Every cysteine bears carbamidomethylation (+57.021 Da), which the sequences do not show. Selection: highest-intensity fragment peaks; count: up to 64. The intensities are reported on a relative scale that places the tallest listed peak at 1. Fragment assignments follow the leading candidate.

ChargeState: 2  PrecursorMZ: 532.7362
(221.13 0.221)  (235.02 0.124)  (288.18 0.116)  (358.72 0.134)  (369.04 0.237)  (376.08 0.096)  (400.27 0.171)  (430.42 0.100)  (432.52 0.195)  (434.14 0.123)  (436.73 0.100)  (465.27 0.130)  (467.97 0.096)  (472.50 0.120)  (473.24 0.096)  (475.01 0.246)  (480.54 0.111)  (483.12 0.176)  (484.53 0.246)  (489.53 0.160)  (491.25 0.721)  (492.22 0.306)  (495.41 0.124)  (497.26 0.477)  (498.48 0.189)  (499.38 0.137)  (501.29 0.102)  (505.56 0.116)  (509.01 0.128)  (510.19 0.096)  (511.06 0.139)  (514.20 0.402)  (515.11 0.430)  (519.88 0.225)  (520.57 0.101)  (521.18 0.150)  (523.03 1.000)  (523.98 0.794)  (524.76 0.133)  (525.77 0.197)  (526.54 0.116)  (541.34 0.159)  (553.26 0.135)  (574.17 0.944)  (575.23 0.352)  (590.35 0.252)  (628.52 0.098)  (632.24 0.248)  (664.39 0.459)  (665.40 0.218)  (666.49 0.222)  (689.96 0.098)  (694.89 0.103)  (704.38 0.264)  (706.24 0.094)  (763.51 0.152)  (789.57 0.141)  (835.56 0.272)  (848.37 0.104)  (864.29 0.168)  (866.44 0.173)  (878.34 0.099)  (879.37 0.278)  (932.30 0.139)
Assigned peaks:
y_3 +DQN 376.08
y_4 +D 491.25
y_5 +V 590.35
b_6 574.17
b_9 +DDQ 932.30
y_4 13C 492.22
b_6 13C 575.23
Proposed peptides:
  FQGAAVDDQN [98%]
Formula: C44H65N13O18
Calculated mass: 1063.4571 Da
Error: +0.7 ppm
Bonds covered: 4 of 9
Source protein: protein-serine/threonine phosphatase (KP509_13G081500, A0A8T2TF53)
Order taken from the database: F1-A5, D8-Q9

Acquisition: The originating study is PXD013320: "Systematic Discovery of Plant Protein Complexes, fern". Source organism: Ceratopteris richardii. Sample conditions: run type: fraction series; material: frond extract; extract: native extract, size exclusion chromatography. Protein cleavage by trypsin. Instrument | Orbitrap Fusion. Low-resolution MS/MS; allow 0.5 m/z on fragment masses.